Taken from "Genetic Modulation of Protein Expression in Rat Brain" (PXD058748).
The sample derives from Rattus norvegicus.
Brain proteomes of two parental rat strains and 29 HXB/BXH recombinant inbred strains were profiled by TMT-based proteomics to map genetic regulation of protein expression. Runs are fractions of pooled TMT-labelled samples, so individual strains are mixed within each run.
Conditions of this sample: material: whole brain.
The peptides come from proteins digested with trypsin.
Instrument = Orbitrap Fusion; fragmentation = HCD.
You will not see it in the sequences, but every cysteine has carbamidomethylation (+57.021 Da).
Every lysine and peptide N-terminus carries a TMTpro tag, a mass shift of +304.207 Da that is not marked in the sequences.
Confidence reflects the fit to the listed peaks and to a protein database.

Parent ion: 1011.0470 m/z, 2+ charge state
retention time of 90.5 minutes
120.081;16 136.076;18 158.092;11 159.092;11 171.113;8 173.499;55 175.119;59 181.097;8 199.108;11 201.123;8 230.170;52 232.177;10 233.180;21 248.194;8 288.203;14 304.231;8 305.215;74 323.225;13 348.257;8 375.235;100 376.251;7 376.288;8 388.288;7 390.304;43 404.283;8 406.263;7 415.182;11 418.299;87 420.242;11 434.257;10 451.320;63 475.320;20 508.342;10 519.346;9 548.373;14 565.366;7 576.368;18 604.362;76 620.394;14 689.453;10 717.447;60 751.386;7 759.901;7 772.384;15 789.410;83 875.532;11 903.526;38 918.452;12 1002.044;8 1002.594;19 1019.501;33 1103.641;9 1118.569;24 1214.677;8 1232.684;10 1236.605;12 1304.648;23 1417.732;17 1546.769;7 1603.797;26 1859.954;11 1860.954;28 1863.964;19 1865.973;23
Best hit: LGELWVTEPTTDSLR
Assignment confidence: confident
Alternatives: nothing close
Elemental formula: C84[13C]7H146N20[15N]2O29
Calculated mass: 2020.0802 Da
Explained intensity: 67%
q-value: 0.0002
Measured neutral mass: 2020.079 Da
Residues whose order the peaks leave open: P9-D12
Annotated peaks:
120.081;16 [unknown] 136.076;18 [unknown] 158.092;11 [y1-NH3] 159.092;11 [W immonium] 171.113;8 [internal PT-CO] 173.499;55 [unknown] 175.119;59 [y1] 181.097;8 [internal PT-H2O] 199.108;11 [internal PT] 201.123;8 [internal VT] 230.170;52 [unknown] 232.177;10 [unknown] 233.180;21 [unknown] 248.194;8 [unknown] 288.203;14 [y2] 304.231;8 [unknown] 305.215;74 [tag ion] 323.225;13 [unknown] 348.257;8 [unknown] 375.235;100 [y3] 376.251;7 [unknown] 376.288;8 [unknown] 388.288;7 [unknown] 390.304;43 [a1] 404.283;8 [unknown] 406.263;7 [unknown] 415.182;11 [internal PTTD] 418.299;87 [b1] 420.242;11 [unknown] 434.257;10 [unknown] 451.320;63 [unknown] 475.320;20 [b2] 508.342;10 [unknown] 519.346;9 [unknown] 548.373;14 [unknown] 565.366;7 [unknown] 576.368;18 [a3] 604.362;76 [b3] 620.394;14 [unknown] 689.453;10 [a4] 717.447;60 [b4] 751.386;7 [unknown] 759.901;7 [unknown] 772.384;15 [y7-NH3] 789.410;83 [y7] 875.532;11 [a5] 903.526;38 [b5] 918.452;12 [y8] 1002.044;8 [precursor-H2O++] 1002.594;19 [b6] 1019.501;33 [y9] 1103.641;9 [b7] 1118.569;24 [y10] 1214.677;8 [b8-H2O] 1232.684;10 [b8] 1236.605;12 [unknown] 1304.648;23 [y11] 1417.732;17 [y12] 1546.769;7 [y13] 1603.797;26 [y14] 1859.954;11 [unknown] 1860.954;28 [unknown] 1863.964;19 [unknown] 1865.973;23 [unknown]